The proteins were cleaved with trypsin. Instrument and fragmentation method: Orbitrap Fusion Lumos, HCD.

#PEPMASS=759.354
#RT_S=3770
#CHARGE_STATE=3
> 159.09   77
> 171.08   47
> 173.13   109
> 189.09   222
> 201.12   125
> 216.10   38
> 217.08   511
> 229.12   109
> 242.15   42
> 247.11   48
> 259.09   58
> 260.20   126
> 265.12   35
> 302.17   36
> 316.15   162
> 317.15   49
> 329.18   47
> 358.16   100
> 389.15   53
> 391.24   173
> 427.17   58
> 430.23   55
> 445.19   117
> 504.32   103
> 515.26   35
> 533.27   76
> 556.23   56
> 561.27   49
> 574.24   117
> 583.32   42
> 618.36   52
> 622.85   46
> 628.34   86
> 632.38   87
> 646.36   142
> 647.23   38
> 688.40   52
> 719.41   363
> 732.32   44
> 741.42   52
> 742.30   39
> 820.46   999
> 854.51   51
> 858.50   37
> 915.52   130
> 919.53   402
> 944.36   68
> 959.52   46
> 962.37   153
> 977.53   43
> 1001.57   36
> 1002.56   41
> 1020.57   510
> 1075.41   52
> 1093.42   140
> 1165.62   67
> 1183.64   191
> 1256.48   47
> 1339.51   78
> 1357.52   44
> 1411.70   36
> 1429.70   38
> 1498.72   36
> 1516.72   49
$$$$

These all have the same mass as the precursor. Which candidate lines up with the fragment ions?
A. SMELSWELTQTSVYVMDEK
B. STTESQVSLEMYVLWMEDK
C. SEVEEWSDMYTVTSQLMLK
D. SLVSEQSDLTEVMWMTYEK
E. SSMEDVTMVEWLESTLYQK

Choice C, SEVEEWSDMYTVTSQLMLK. Totals of matched b and y ions: 0 for A, 1 for B, 19 for C, 1 for D and 0 for E.

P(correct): 99%
Assignments:
* 260.20 = y2+
* 391.24 = y3+
* 504.32 = y4+
* 632.38 = y5+
* 719.41 = y6+
* 820.46 = y7+
* 919.53 = y8+
* 1020.57 = y9+
* 1183.64 = y10+
* 1429.70 = y12+
* 1516.72 = y13+
* 217.08 = b2+
* 316.15 = b3+
* 445.19 = b4+
* 574.24 = b5+
* 962.37 = b8+
* 1093.42 = b9+
* 1256.48 = b10+
* 1357.52 = b11+
* 1002.56 = y9-H2O+
* 1165.62 = y10-H2O+
* 1411.70 = y12-H2O+
* 1498.72 = y13-H2O+
* 556.23 = b5-H2O+
* 742.30 = b6-H2O+
* 944.36 = b8-H2O+
* 1075.41 = b9-H2O+
* 1339.51 = b11-H2O+
* 189.09 = a2+
* 173.13 = internal TV-CO
* 201.12 = internal TV
* 216.10 = internal SQ
* 229.12 = internal EV
* 242.15 = internal QL
* 247.11 = internal YT-H2O
* 259.09 = internal EE
* 265.12 = internal YT
* 302.17 = internal TVT
* 329.18 = internal SQL
* 358.16 = internal EVE
* 389.15 = internal WSD
* 430.23 = internal TSQL
* 159.09 = imm. W